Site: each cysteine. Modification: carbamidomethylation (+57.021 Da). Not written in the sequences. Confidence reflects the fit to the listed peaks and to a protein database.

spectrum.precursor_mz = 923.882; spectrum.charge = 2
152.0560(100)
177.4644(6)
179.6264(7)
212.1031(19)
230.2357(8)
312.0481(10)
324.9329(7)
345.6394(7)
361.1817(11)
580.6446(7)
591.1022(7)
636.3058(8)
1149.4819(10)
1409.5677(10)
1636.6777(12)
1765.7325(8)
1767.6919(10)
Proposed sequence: PNPEMENEEGMLDGER
Confidence in the match: 0.90
Modifications: none
Formula: C73H115N21O31S2
Theoretical neutral mass: 1845.7509 Da
Explained intensity: 20%
Cleavages seen: 4 of 15
Protein match: Mediator of RNA polymerase II transcription subunit 8 (mdt-8, Q9U1W2)
Location: 133-148
Protein's organism: Caenorhabditis elegans
Peak labels: 361.1817 is y3, 1149.4819 is y10, 1409.5677 is y12, 212.1031 is b2

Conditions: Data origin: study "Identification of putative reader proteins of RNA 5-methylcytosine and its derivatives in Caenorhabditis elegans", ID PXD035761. The biological material was derived from Caenorhabditis elegans. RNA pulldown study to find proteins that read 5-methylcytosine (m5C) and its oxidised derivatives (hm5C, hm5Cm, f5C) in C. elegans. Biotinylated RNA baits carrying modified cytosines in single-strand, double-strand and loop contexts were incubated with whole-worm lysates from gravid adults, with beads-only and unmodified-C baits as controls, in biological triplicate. Sample conditions: material: whole worm lysate, RNA bait pulldown; time: gravid adult; medium: NGM plates with E. coli HB101. Proteins were proteolysed with trypsin. Data were collected on Q Exactive. Fragment m/z values are singly charged equivalents where a charge could be assigned, and as recorded otherwise.